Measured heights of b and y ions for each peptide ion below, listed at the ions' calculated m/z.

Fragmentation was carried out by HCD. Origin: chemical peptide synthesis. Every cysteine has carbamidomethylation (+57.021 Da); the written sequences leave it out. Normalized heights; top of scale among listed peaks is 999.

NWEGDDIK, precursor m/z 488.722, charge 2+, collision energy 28
676.315 : 999 [y6+]
547.272 : 573 [y5+]
260.197 : 470 [y2+]
301.130 : 240 [b2+]
147.113 : 161 [y1+]
862.394 : 91 [y7+]
430.172 : 88 [b3+]
431.701 : 75 [y7++]
375.224 : 71 [y3+]
274.140 : 47 [y5++]
490.251 : 30 [y4+]
717.247 : 12 [b6+]

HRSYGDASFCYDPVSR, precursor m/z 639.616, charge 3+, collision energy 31
458.272 : 999 [y4+]
736.362 : 461 [y6+]
896.393 : 450 [y7+]
874.380 : 255 [b8+]
716.311 : 244 [b6+]
573.299 : 235 [y5+]
437.694 : 235 [b8++]
1021.449 : 203 [b9+]
394.178 : 193 [b7++]
358.659 : 177 [b6++]
1043.462 : 168 [y8+]
787.348 : 147 [b7+]
591.243 : 109 [b10++]
730.288 : 102 [b12++]
511.228 : 97 [b9++]
175.119 : 56 [y1+]
229.640 : 42 [y4++]
448.700 : 37 [y7++]
361.219 : 30 [y3+]

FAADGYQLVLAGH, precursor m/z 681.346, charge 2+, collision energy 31
219.113 : 999 [b2+]
397.219 : 546 [y4+]
284.135 : 361 [y3+]
496.288 : 342 [y5+]
156.077 : 330 [y1+]
213.098 : 316 [y2+]
609.372 : 302 [y6+]
1143.579 : 258 [y11+]
1072.542 : 205 [y10+]
737.430 : 198 [y7+]
957.515 : 197 [y9+]
290.150 : 158 [b3+]
405.177 : 122 [b4+]
900.494 : 100 [y8+]
1214.616 : 63 [y12+]
625.262 : 25 [b6+]
866.404 : 24 [b8+]
965.473 : 21 [b9+]
572.293 : 20 [y11++]
753.320 : 18 [b7+]
450.751 : 16 [y8++]
1149.594 : 13 [b11+]
369.219 : 8 [y7++]
607.812 : 7 [y12++]